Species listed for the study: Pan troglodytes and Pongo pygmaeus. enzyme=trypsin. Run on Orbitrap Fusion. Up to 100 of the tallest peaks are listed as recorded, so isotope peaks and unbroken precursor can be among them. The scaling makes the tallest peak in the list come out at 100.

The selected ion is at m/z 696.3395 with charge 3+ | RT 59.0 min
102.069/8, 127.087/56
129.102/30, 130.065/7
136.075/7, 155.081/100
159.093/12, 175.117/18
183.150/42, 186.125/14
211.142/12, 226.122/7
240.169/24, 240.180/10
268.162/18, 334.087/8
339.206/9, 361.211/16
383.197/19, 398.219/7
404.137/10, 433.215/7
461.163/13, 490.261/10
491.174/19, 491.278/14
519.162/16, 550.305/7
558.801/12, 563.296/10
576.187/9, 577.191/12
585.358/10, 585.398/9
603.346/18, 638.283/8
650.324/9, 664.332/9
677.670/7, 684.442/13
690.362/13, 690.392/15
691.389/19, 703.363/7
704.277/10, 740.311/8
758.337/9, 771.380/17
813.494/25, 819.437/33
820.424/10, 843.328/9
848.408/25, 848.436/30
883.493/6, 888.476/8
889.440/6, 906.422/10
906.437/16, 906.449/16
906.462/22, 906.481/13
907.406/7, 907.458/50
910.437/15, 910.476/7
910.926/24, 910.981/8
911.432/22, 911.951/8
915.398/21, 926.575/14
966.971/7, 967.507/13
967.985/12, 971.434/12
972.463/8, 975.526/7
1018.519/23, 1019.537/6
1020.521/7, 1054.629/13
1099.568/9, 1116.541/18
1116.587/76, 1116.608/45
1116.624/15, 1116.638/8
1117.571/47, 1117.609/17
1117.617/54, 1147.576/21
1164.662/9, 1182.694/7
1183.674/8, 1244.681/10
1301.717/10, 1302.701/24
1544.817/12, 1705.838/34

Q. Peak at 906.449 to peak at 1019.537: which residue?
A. The two peaks differ by 113.088; this matches leucine or isoleucine (L/I), residue mass 113.084.

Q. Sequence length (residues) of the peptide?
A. Length: 19 residues.

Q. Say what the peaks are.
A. [(127.087, "a2+"), (155.081, "b2+"), (159.093, "imm(W)"), (175.117, "y1+"), (240.169, "a3+"), (268.162, "b3+"), (383.197, "b4+"), (404.137, "int C(+57.02)GW"), (461.163, "int C(+57.02)GWG"), (490.261, "y4+"), (519.162, "int DC(+57.02)GW"), (558.801, "y10++"), (603.346, "y5+"), (819.437, "y7+"), (843.328, "b8+"), (889.440, "y8-NH3+"), (906.449, "y8+"), (910.437, "y16++"), (966.971, "y17++"), (971.434, "b9+"), (1019.537, "y9+"), (1099.568, "y10-NH3+"), (1116.587, "y10+"), (1244.681, "y11+"), (1301.717, "y12+"), (1544.817, "y14+")]

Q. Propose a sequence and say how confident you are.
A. GPIDC(+57.02)GWGKPISESLESVR
Confidence: high, 99%
Could also be: none close

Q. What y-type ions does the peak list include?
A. y1, y4, y5, y7, y8, y9, y10, y11, y12, y14, y16 and y17.

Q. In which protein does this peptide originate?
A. SPACA1 isoform 3 (SPACA1, A0A6D2XH19, Pan troglodytes), residues 117 to 135.

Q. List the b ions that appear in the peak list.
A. b2, b3, b4, b8 and b9.

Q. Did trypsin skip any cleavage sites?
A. Zero.